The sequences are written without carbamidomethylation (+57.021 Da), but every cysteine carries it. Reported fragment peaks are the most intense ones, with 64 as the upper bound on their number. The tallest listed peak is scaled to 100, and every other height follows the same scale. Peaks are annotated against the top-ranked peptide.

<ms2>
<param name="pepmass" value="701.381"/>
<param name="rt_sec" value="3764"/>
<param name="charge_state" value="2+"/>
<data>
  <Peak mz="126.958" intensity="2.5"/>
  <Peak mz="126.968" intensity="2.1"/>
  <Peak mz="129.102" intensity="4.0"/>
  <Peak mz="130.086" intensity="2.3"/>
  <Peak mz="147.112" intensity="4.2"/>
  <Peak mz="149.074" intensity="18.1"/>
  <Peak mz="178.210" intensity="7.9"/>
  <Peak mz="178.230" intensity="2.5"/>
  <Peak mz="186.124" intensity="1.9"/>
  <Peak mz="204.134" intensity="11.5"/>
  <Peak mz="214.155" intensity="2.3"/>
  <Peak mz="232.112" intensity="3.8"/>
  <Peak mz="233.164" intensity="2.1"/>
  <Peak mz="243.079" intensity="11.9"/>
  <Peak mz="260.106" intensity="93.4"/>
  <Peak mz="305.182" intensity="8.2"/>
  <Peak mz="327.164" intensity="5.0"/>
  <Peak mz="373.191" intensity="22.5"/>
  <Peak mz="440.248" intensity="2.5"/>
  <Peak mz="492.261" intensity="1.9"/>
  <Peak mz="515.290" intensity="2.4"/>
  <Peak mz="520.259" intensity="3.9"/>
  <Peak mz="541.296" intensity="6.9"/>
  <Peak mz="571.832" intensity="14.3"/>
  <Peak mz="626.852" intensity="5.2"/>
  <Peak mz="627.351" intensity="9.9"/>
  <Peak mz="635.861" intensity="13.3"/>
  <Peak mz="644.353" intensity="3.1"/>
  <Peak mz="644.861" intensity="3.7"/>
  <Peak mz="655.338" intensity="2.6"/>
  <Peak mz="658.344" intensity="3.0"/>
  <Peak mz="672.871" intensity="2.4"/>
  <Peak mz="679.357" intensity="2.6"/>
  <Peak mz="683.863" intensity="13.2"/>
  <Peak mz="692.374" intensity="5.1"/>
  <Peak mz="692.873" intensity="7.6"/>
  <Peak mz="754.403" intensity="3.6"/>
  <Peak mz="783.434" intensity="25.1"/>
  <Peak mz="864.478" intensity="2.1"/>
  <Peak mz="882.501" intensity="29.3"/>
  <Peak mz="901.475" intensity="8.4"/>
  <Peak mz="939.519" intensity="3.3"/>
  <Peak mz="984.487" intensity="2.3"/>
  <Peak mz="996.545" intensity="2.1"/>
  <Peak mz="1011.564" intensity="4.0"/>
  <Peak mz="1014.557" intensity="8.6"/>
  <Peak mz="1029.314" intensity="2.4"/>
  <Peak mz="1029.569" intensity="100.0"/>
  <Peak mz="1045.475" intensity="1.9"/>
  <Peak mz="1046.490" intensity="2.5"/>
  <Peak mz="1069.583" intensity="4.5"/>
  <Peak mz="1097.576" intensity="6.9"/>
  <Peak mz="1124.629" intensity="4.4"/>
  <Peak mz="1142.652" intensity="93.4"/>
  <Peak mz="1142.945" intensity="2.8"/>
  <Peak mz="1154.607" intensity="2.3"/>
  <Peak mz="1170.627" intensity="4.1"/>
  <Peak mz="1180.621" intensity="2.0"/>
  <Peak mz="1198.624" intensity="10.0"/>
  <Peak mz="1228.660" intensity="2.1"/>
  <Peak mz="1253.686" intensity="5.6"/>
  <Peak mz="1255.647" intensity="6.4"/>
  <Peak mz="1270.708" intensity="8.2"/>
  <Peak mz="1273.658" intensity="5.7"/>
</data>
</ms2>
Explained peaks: y1 +K at 147.112, y8 at 1029.569, y8++ at 515.290, y9 +L at 1142.652, y9++ at 571.832, b2 +VC at 260.106, b3 +L at 373.191, b10 at 1255.647, y1-H2O at 129.102, y1-NH3 at 130.086, y8-H2O at 1011.564, a2 at 232.112, prec-H2O++ at 692.374, prec-NH3++ at 692.873
Best match: VCLGQK[GG]IDINK
Probability correct: 0.25
Measured neutral mass: 1400.747 Da

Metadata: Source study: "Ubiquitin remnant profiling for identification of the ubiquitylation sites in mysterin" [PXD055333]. The specimen is from Homo sapiens. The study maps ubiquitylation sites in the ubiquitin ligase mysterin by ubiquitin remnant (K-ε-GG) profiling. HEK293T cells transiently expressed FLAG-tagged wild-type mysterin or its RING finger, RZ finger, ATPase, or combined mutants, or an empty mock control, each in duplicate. HEK293T lysates trypsin-digested; K-ε-GG ubiquitin remnant peptides enriched (PTMScan kit); EASY-nLC 1200 C18 120-min gradient; Orbitrap Fusion Lumos DDA, HCD 30%. Proteolysis was carried out with trypsin. These are HCD spectra acquired on Orbitrap Fusion Lumos.